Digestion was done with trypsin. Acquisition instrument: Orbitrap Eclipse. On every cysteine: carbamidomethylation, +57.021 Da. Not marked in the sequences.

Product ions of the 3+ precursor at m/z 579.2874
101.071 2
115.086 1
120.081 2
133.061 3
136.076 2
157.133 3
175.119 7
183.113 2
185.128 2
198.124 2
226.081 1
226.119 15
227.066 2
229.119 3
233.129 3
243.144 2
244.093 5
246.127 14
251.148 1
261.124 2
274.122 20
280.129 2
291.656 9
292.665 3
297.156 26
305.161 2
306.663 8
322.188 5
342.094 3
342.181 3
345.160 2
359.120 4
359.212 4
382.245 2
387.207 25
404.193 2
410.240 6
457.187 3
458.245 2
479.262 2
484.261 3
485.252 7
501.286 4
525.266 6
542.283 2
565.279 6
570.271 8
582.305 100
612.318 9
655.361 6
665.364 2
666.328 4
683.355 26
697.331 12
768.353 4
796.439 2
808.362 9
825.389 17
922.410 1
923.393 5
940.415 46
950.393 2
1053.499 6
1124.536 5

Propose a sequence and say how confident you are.
CLIPQAIDQDPYFR
P(correct): 99%
Alternative assignments: n/a

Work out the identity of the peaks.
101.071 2 imm. Q
115.086 1 unknown
120.081 2 imm. F
133.061 3 unknown
136.076 2 imm. Y
157.133 3 int(AI-28)
175.119 7 y1
183.113 2 unknown
185.128 2 int(AI)
198.124 2 int(PQ-28)
226.081 1 unknown
226.119 15 int(PQ)
227.066 2 unknown
229.119 3 int(ID)
233.129 3 int(PY-28)
243.144 2 unknown
244.093 5 int(DQ)
246.127 14 a2
251.148 1 unknown
261.124 2 int(PY)
274.122 20 b2
280.129 2 unknown
291.656 9 y4^2
292.665 3 unknown
297.156 26 int(PQA)
305.161 2 y2-17
306.663 8 unknown
322.188 5 y2
342.094 3 unknown
342.181 3 unknown
345.160 2 unknown
359.120 4 int(DQD)
359.212 4 a3
382.245 2 unknown
387.207 25 b3
404.193 2 y6-18^2
410.240 6 int(IPQA)
457.187 3 unknown
458.245 2 unknown
479.262 2 unknown
484.261 3 b4
485.252 7 y3
501.286 4 unknown
525.266 6 int(PQAID)
542.283 2 unknown
565.279 6 y4-17
570.271 8 unknown
582.305 100 y4
612.318 9 b5
655.361 6 a6
665.364 2 unknown
666.328 4 b6-17
683.355 26 b6
697.331 12 y5
768.353 4 unknown
796.439 2 b7
808.362 9 y6-17
825.389 17 y6
922.410 1 y7-18
923.393 5 y7-17
940.415 46 y7
950.393 2 unknown
1053.499 6 y8
1124.536 5 y9

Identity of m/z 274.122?
The signal at m/z 274.122 corresponds to b2, namely the first 2 residues (CL), charge 1+.

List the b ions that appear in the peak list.
b2, b3, b4, b5, b6 and b7.